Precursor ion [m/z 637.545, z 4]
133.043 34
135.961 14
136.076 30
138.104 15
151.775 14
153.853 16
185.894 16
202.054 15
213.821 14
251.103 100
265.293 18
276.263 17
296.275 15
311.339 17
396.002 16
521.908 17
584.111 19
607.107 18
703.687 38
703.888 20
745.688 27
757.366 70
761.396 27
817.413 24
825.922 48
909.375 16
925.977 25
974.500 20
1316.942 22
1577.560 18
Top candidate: DYC(cam)GSNSLEDAGENTKRRRTAF - tentative, 60%
Observed mass: 2546.151 Da
Marked peaks: imm. C(cam) = 133.043, imm. Y = 136.076, a2 = 251.103, y19 3+ = 703.687, y12 2+ = 703.888, y13 2+ = 761.396, y14-NH3 2+ = 817.413, y14 2+ = 825.922, y16 2+ = 925.977

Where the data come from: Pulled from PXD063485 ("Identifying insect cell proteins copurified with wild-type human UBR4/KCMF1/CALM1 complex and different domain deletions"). The sample was obtained from Trichoplusia ni. The sample: strain: High Five cells; material: purified recombinant human UBR4/KCMF1/CALM1 complex with copurified insect proteins; extract: HisTrap affinity and size-exclusion purification. The digestion used Asp-N. Mass spectrometer Orbitrap Exploris 480, fragmentation HCD.